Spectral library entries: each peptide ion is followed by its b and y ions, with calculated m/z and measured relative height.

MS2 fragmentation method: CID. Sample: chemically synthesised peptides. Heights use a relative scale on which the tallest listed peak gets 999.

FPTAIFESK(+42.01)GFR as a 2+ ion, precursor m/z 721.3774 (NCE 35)
[245.128, 30] = b2+
[322.187, 20] = y2+
[346.176, 40] = b3+
[379.209, 140] = y3+
[383.198, 70] = y6++
[417.213, 90] = b4+
[513.274, 30] = y8++
[530.297, 170] = b5+
[549.314, 60] = y4+
[599.317, 20] = y10++
[636.346, 260] = y5+
[647.843, 250] = y11++
[677.366, 110] = b6+
[765.389, 280] = y6+
[806.408, 90] = b7+
[893.440, 20] = b8+
[912.457, 999] = y7+
[1025.542, 360] = y8+
[1063.546, 60] = b9+
[1096.579, 200] = y9+
[1120.567, 20] = b10+
[1197.626, 210] = y10+
[1267.636, 40] = b11+

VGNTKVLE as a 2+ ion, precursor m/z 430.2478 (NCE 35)
[148.060, 400] = y1+
[157.097, 170] = b2+
[261.145, 290] = y2+
[271.140, 80] = b3+
[300.179, 20] = b6++
[352.203, 130] = y6++
[356.721, 100] = b7++
[360.213, 50] = y3+
[372.188, 140] = b4+
[380.714, 20] = y7++
[488.308, 160] = y4+
[500.283, 110] = b5+
[589.356, 220] = y5+
[599.351, 330] = b6+
[703.398, 559] = y6+
[712.435, 999] = b7+
[760.420, 440] = y7+

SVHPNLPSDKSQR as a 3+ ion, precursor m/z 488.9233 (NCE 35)
[259.656, 30] = y4++
[324.167, 120] = b3+
[390.210, 50] = y3+
[409.212, 50] = y7++
[421.219, 200] = b4+
[465.754, 10] = y8++
[518.305, 30] = y4+
[571.302, 999] = y10++
[639.831, 200] = y11++
[648.346, 40] = b6+
[720.363, 10] = y6+
[817.416, 50] = y7+
[947.458, 20] = b9+

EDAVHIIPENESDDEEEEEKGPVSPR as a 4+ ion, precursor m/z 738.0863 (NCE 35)
[555.325, 20] = y5+
[559.777, 20] = b10++
[564.288, 20] = y10++
[568.252, 40] = y15+++
[611.266, 20] = y16+++
[612.346, 20] = y6+
[624.299, 80] = b11++
[628.810, 50] = y11++
[649.280, 100] = y17+++
[665.325, 30] = b6+
[667.815, 30] = b12++
[693.331, 50] = y12++
[725.328, 999] = b13++
[750.844, 90] = y13++
[762.340, 50] = y20+++
[778.409, 260] = b7+
[780.000, 20] = b20+++
[799.007, 10] = b21+++
[808.358, 240] = y14++
[851.874, 569] = y15++
[902.423, 20] = y24+++
[916.395, 120] = y16++
[973.417, 120] = y17++
[1004.505, 30] = b9+
[1037.938, 20] = y18++
[1086.464, 120] = y19++

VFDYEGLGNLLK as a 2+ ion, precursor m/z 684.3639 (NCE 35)
[247.144, 140] = b2+
[260.197, 80] = y2+
[362.171, 270] = b3+
[373.281, 70] = y3+
[487.324, 160] = y4+
[525.234, 80] = b4+
[544.345, 659] = y5+
[561.295, 30] = y10++
[634.830, 170] = y11++
[654.277, 320] = b5+
[657.429, 140] = y6+
[711.298, 60] = b6+
[714.451, 889] = y7+
[824.383, 320] = b7+
[843.493, 509] = y8+
[881.404, 90] = b8+
[995.447, 50] = b9+
[1006.557, 390] = y9+
[1108.531, 120] = b10+
[1121.584, 999] = y10+
[1221.615, 180] = b11+
[1268.652, 50] = y11+

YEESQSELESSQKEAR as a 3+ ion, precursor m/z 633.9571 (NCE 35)
[246.156, 20] = y2+
[293.113, 100] = b2+
[403.212, 10] = y7++
[422.156, 30] = b3+
[467.733, 10] = y8++
[509.188, 10] = b4+
[524.275, 40] = y9++
[696.342, 60] = y12++
[739.858, 260] = y13++
[804.379, 999] = y14++
[805.416, 180] = y7+
[827.858, 20] = b14++
[868.900, 120] = y15++

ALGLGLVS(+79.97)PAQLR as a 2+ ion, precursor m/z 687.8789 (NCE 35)
[242.150, 120] = b3+
[288.203, 140] = y2+
[355.234, 110] = b4+
[376.179, 20] = y6++
[412.255, 150] = b5+
[416.262, 120] = y3+
[425.713, 10] = y7++
[482.255, 40] = y8++
[487.299, 60] = y4+
[510.766, 30] = y9++
[525.340, 370] = b6+
[567.308, 170] = y10++
[584.352, 599] = y5+
[595.818, 529] = y11++
[624.408, 549] = b7+
[652.360, 60] = y12++
[751.350, 999] = y6+
[791.406, 60] = b8+
[850.418, 729] = y7+
[888.459, 20] = b9+
[959.496, 30] = b10+
[963.502, 150] = y8+
[1020.524, 579] = y9+
[1087.555, 70] = b11+
[1133.608, 20] = y10+
[1190.629, 50] = y11+
[1200.639, 60] = b12+

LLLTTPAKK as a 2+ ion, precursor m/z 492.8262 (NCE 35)
[227.175, 350] = b2+
[340.259, 60] = b3+
[379.742, 420] = y7++
[436.284, 190] = y8++
[441.307, 40] = b4+
[443.298, 110] = y4+
[542.355, 10] = b5+
[544.345, 150] = y5+
[645.393, 460] = y6+
[758.477, 999] = y7+
[838.540, 40] = b8+
[871.561, 30] = y8+

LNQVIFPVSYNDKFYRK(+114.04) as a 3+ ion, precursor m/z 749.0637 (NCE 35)
[228.134, 40] = b2+
[356.193, 170] = b3+
[417.257, 10] = y2+
[428.245, 30] = y5++
[455.261, 180] = b4+
[542.780, 40] = y7++
[568.345, 130] = b5+
[580.320, 20] = y3+
[667.828, 200] = y9++
[715.414, 50] = b6+
[717.362, 70] = y10++
[727.389, 160] = y4+
[765.889, 509] = y11++
[839.423, 519] = y12++
[855.484, 20] = y5+
[895.965, 799] = y13++
[911.535, 10] = b8+
[914.967, 30] = b15++
[945.499, 999] = y14++
[970.510, 20] = y6+
[993.018, 20] = b16++
[1009.528, 430] = y15++
[1066.550, 20] = y16++
[1084.553, 10] = y7+

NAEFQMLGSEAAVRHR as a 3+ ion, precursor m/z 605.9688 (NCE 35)
[186.087, 30] = b2+
[315.130, 60] = b3+
[462.198, 30] = b4+
[463.252, 20] = y8++
[491.762, 110] = y9++
[548.305, 110] = y10++
[613.825, 130] = y11++
[677.854, 160] = y12++
[751.388, 759] = y13++
[752.864, 130] = b14++
[815.910, 999] = y14++
[821.394, 10] = b15++
[834.381, 10] = b7+
[851.428, 40] = y15++

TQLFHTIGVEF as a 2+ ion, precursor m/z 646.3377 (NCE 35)
[230.114, 80] = b2+
[295.129, 250] = y2+
[343.198, 40] = b3+
[394.197, 20] = y3+
[401.708, 30] = y7++
[449.743, 10] = b8++
[451.219, 60] = y4+
[490.266, 60] = b4+
[499.277, 140] = b9++
[531.785, 40] = y9++
[563.798, 629] = b10++
[564.303, 380] = y5+
[595.814, 10] = y10++
[627.325, 30] = b5+
[665.350, 20] = y6+
[728.373, 30] = b6+
[802.409, 40] = y7+
[841.457, 190] = b7+
[898.478, 80] = b8+
[949.478, 70] = y8+
[997.547, 999] = b9+
[1062.562, 130] = y9+
[1126.589, 60] = b10+

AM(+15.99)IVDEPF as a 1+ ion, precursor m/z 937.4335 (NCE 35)
[332.164, 30] = b3+
[392.182, 20] = y3+
[431.232, 40] = b4+
[507.209, 20] = y4+
[546.259, 90] = b5+
[606.277, 30] = y5+
[675.302, 999] = b6+
[772.355, 230] = b7+
[866.396, 20] = y7+